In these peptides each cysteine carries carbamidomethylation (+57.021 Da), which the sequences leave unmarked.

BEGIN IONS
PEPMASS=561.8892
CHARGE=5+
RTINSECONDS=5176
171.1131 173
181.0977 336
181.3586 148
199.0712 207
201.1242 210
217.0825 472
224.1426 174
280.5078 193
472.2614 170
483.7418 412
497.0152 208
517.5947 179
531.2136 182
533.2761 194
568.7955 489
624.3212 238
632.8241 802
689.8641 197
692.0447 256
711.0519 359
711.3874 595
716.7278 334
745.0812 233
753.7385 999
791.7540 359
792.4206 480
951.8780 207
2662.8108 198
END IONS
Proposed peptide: DSRGDGKIHVAQIGDALRALGQNPTES (probable)
Formula: C116H193N39O42 | Monoisotopic mass: 2804.4165 Da | Error: -2.5 ppm | Bond coverage: 9 of 26 | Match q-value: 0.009 | From protein: Myosin-2 essential light chain isoform X1 (LOC113506308, A0A7E5WVS6) | Position in protein: 26-52 | Measured neutral mass: 2804.410 Da | Order not shown by the fragments: D1-D5, G6-H9, I13-L20, P24-S27
Fragment assignments: b5 = 531.2136, b9^2 = 483.7418, b10^2 = 533.2761, b11^2 = 568.7955, b12^2 = 632.8241, b20^3 = 692.0447, b21^3 = 711.0519, b22^3 = 753.7385, b23^3 = 791.7540, y2-H2O = 217.0825, internal-VA = 171.1131, b21^3 iso1 = 711.3874

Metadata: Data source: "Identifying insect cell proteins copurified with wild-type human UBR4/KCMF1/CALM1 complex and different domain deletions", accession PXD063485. Taxonomy: Trichoplusia ni. Experimental condition: strain: High Five cells; material: purified recombinant human UBR4/KCMF1/CALM1 complex with copurified insect proteins; extract: HisTrap affinity and size-exclusion purification. The peptides come from proteins digested with Asp-N. Instrument used: Orbitrap Exploris 480. Fragmentation used: HCD.